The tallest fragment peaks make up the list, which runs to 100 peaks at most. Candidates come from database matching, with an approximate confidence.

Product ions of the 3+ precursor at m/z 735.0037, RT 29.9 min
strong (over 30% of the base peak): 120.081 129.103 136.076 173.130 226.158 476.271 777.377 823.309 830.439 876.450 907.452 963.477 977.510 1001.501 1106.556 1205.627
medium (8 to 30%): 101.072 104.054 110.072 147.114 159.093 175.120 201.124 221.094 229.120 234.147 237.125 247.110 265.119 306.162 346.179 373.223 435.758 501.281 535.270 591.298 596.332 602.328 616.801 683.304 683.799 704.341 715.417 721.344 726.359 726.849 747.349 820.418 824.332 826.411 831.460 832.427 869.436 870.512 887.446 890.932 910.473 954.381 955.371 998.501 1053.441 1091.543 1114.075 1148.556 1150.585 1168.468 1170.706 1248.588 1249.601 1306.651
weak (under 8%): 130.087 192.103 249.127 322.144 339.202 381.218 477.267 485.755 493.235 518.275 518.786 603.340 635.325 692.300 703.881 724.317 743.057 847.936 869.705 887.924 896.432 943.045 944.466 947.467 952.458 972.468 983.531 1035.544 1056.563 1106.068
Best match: RGDSYEDMVDKSVWQTMR, confident
Modified residues: none
Molecular formula: C92H143N27O32S2
Theoretical neutral mass: 2201.9834 Da
Share of listed intensity explained: 19%
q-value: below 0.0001
Protein match: Protein-export membrane protein SecF (secF, A0A8S0WG93)
Location: 300-317
Organism: Acididesulfobacillus acetoxydans
Precursor neutral mass: 2201.989 Da
Annotation: Imm-Q 101.072; Imm-M 104.054; Imm-Y 136.076; Imm-W 159.093; y1 175.120; y2 306.162; y8++ 518.275; y4 535.270; y10-NH3++ 616.801; b12-H2O++ 683.304; b12-NH3++ 683.799; b12++ 692.300; y5 721.344; y6 820.418; y7 907.452; b8 954.381; y8 1035.544; b9 1053.441; y9 1150.585; b10 1168.468
Further peaks fit a co-eluting peptide: YGTGQSVWDGIMR, 2+, precursor 735.35. Ions: b2 221.094; b3 322.144; y4 476.271; y5 591.298; y6 777.377; y7 876.450; y8 963.477; y9 1091.543; y10 1148.556; y11 1249.601

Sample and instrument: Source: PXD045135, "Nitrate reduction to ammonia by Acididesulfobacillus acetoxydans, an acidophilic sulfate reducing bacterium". Organism(s): Acididesulfobacillus acetoxydans. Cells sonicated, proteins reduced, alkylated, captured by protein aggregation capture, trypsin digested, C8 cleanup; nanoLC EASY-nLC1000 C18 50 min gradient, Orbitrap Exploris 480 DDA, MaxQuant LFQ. Experimental condition: strain: DSM 29876; material: cells; medium: anoxic basal medium with glycerol and yeast extract; time: mid-exponential phase; treatment: nitrate as electron acceptor (20 mM nitrate). The proteins had been digested by trypsin. Fragmentation was carried out by HCD, with Orbitrap Exploris 480 as the instrument.